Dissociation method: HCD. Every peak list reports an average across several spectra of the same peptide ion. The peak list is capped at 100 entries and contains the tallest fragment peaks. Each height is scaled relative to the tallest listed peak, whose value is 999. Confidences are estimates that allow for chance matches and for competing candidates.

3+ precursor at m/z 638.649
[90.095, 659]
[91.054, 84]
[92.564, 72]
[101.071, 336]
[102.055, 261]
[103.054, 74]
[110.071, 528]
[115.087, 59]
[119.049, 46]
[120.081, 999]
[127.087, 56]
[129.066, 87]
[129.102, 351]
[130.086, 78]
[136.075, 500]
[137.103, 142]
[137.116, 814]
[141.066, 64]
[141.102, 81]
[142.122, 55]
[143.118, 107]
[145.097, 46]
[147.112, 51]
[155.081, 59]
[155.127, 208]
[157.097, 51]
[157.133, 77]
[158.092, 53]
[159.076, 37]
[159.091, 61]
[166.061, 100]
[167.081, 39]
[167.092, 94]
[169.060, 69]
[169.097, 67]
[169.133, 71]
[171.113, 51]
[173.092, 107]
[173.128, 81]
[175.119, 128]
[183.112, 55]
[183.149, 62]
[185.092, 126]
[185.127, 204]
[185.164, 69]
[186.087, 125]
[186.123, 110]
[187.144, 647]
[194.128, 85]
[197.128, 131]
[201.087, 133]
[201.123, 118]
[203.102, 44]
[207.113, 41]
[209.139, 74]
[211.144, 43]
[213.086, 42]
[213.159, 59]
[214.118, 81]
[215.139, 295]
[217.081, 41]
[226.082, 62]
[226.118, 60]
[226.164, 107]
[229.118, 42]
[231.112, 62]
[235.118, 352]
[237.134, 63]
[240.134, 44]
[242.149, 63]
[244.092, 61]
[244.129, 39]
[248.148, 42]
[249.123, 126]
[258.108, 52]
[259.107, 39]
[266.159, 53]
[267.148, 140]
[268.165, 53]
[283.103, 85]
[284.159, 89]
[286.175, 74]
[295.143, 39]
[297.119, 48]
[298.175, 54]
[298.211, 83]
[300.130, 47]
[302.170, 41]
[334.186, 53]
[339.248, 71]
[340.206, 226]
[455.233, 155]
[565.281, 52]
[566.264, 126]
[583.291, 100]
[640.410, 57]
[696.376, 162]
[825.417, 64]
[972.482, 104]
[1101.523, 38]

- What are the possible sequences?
  TLAEGQNVEFEIQDGQK(+8.01) (confident)

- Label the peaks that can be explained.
  y1 at 155.127, y3 at 340.206, y4 at 455.233, y5 at 583.291, y6 at 696.376, y7 at 825.417, y8 at 972.482, y9 at 1101.523, b2 at 215.139, b3 at 286.175, y1-H2O at 137.116, y2-NH3 at 266.159, y5-H2O at 565.281, y5-NH3 at 566.264, b2-H2O at 197.128, b3-H2O at 268.165, a2 at 187.144, int AEG at 258.108, int GQN at 300.130, Q immonium at 101.071, E immonium at 102.055, F immonium at 120.081